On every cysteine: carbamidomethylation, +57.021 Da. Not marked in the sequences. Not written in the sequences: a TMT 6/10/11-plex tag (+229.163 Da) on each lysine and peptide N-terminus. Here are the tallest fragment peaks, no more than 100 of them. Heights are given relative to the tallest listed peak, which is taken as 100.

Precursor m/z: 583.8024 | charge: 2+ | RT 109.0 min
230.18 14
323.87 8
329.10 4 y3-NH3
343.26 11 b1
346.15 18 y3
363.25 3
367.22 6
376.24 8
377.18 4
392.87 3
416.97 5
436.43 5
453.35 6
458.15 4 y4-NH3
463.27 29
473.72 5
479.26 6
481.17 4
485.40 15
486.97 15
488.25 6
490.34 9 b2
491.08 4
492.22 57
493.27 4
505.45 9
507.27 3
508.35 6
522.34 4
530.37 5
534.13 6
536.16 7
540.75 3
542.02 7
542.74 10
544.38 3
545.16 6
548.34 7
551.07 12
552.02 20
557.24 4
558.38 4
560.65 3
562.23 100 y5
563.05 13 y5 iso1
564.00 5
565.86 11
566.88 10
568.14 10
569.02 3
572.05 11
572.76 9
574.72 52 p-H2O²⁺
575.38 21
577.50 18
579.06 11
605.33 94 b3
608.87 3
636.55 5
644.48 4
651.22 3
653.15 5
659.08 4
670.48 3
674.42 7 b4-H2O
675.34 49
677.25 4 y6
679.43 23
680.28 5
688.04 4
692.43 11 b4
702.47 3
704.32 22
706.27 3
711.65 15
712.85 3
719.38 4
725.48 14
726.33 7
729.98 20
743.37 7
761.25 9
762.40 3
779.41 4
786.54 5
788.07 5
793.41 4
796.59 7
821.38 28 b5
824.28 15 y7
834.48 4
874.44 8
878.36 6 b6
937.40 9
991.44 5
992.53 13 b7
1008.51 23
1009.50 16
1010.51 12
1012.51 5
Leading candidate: LFDSEGNR
Probability correct: 99%
Alternative assignments: nothing close
Mods: only the fixed ones
Precursor mass error: -2.4 ppm
Intensity explained: 34%
Bond coverage: 7 of 7
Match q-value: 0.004
Protein: Alanine--glyoxylate aminotransferase 2, mitochondrial (Agxt2, Q64565)
Location: 94-101
Measured neutral mass: 1165.590 Da
Specificity: one end was not made by the enzyme

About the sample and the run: The biological material was derived from Rattus norvegicus. Conditions of this sample: strain: Han Wistar (RjHan:WI); time: 12 weeks on diet; diet: CDAA and CSAA animals mixed in one TMT plex. Proteins were cut into peptides with trypsin. Run on Orbitrap Fusion Lumos, fragmented with CID. Fragment tolerance: 0.5 m/z.